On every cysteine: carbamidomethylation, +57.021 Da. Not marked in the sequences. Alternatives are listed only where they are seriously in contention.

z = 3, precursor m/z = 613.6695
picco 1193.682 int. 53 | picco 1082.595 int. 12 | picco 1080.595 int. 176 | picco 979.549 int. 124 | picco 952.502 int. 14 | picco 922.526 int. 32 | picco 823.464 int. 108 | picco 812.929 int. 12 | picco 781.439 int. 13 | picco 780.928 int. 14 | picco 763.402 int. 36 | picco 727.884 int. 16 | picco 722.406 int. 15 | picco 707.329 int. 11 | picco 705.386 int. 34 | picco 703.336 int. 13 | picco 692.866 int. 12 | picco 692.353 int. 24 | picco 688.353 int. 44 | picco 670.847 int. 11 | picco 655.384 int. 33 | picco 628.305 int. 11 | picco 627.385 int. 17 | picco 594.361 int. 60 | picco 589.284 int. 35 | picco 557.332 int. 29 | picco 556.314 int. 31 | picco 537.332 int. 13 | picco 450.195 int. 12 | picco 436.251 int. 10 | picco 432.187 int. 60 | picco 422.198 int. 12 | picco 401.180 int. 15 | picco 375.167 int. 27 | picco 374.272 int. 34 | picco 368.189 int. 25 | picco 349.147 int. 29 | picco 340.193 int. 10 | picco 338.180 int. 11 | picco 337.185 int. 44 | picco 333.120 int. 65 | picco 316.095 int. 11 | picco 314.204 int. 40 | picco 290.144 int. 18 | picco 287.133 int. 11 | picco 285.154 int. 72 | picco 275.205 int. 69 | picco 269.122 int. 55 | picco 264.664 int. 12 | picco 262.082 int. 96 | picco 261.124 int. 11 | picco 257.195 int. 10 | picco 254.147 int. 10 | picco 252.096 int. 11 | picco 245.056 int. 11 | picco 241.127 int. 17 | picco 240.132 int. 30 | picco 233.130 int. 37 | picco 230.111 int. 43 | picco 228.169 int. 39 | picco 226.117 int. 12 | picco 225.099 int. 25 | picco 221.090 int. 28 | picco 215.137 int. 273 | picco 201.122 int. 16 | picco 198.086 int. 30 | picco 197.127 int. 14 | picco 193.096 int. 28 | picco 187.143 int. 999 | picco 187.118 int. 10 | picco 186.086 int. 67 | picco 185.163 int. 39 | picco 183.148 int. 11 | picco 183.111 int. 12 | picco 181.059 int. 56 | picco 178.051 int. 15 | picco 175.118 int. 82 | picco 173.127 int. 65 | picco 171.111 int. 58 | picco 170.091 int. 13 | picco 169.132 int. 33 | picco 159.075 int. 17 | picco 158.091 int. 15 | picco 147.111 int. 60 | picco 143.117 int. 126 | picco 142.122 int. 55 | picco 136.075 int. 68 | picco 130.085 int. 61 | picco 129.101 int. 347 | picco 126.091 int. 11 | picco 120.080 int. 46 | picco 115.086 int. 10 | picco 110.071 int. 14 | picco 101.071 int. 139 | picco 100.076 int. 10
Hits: {"TLVANM(ox)ITGVTQGYVKK": "99%"}
Mods: oxidation on M6
Calculated monoisotopic mass: 1837.9972 Da
Precursor error: -5.7 ppm
Matched intensity: 79%
Cleavages seen: 15 of 16
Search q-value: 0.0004
From protein: Large ribosomal subunit protein uL6 (rplF, P46786)
Order not shown by the fragments: T1-L2
Assignments:
m/z 147.111: y1
m/z 275.205: y2
m/z 374.272: y3
m/z 537.332: y4
m/z 594.361: y5
m/z 722.406: y6
m/z 823.464: y7
m/z 922.526: y8
m/z 979.549: y9
m/z 1080.595: y10
m/z 1193.682: y11
m/z 670.847: y12(2+)
m/z 727.884: y13(2+)
m/z 763.402: y14(2+)
m/z 812.929: y15(2+)
m/z 215.137: b2
m/z 314.204: b3
m/z 129.101: y1-H2O
m/z 130.085: y1-NH3
m/z 257.195: y2-H2O
m/z 705.386: y6-NH3
m/z 197.127: b2-H2O
m/z 628.305: b6-H2O
m/z 187.143: a2
m/z 143.117: int. VA-CO
m/z 158.091: int. AN-CO
m/z 159.075: int. TG
m/z 171.111: int. VA
m/z 173.127: int. VT-CO
m/z 183.111: int. VT-H2O
m/z 186.086: int. AN
m/z 193.096: int. GY-CO
m/z 201.122: int. VT
m/z 221.090: int. GY
m/z 228.169: int. VK
m/z 230.111: int. TQ
m/z 233.130: int. M(ox)I-CO
m/z 261.124: int. M(ox)I
m/z 262.082: int. NM(ox)
m/z 269.122: int. TQG-H2O
m/z 285.154: int. VAN
m/z 287.133: int. TQG
m/z 333.120: int. ANM(ox)
m/z 349.147: int. QGY
m/z 375.167: int. NM(ox)I
m/z 432.187: int. VANM(ox)
m/z 450.195: int. TQGY
m/z 101.071: imm Q
m/z 136.075: imm Y

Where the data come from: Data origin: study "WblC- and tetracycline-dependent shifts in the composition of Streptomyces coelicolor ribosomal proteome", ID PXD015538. The analysed material came from Streptomyces coelicolor A3(2). The protein sample was treated with trypsin for digestion. Which instrument and fragmentation? Q Exactive and HCD.